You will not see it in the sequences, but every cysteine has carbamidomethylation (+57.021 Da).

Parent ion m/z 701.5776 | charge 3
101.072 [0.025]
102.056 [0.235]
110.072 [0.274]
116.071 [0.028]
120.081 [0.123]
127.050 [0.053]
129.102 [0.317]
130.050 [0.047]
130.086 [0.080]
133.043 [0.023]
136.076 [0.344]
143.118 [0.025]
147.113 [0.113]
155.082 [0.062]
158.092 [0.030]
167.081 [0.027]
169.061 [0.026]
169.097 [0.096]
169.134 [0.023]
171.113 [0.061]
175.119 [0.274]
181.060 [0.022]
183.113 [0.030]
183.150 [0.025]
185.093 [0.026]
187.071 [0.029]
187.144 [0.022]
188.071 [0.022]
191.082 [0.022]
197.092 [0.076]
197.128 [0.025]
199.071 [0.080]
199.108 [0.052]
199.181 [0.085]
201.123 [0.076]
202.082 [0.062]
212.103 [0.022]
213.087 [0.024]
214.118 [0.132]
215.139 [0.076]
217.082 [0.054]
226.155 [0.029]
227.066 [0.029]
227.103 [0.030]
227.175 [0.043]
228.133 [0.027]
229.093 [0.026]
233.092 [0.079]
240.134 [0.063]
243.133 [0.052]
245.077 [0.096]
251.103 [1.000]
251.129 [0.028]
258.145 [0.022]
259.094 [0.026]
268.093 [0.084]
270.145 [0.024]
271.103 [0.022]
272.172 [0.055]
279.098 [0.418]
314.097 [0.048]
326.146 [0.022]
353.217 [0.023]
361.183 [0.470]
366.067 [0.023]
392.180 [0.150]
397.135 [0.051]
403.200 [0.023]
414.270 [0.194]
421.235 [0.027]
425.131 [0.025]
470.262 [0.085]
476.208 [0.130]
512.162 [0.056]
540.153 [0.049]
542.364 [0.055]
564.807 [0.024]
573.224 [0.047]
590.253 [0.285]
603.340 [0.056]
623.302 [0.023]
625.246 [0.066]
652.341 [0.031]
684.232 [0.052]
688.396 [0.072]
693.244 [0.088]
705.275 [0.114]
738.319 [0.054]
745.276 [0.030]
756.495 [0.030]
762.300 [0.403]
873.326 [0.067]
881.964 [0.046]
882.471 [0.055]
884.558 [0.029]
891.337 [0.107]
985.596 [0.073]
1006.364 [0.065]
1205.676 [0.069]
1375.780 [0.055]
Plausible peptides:
* DYLLS(ph)ES(ph)EDEGDNDGER: almost certain, 99%
Chemical formula: C77H117N21O44P2
Theoretical neutral mass: 2101.7039 Da
Precursor error: +3.4 ppm
Explained intensity: 52%
Bond coverage: 10 of 16
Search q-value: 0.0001
Protein's organism: Homo sapiens
Precursor neutral mass: 2101.711 Da
Fragment ions:
| m/z | ion |
|---|---|
| 175.12 | y1 +R |
| 361.18 | y3 +GE |
| 476.21 | y4 +D |
| 590.25 | y5 +N |
| 705.28 | y6 +D |
| 762.30 | y7 +G |
| 891.34 | y8 +E |
| 1006.36 | y9 +D |
| 279.10 | b2 +DY |
| 392.18 | b3 +L |
| 158.09 | y1-17 |
| 573.22 | y5-17 |
| 745.28 | y7-17 |
| 873.33 | y8-18 |
| 251.10 | a2 |
| 169.06 | int. EG-18 |
| 187.07 | int. EG |
| 199.18 | int. LL-28 |
| 217.08 | int. ED-28 |
| 227.07 | int. ED-18 |
| 227.18 | int. LL |
| 245.08 | int. ED |
| 102.06 | immonium E |
| 136.08 | immonium Y |

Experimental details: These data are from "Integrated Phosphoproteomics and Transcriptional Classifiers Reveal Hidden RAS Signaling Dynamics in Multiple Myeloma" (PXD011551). The sample originates from Homo sapiens. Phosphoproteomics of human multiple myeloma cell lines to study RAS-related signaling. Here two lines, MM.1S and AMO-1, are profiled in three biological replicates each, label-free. Sample conditions: health: multiple myeloma; strain: AMO-1; extract: phosphopeptide enrichment (Fe3+-IMAC). enzyme=trypsin. Acquisition details: instrument Q Exactive Plus, fragmentation HCD.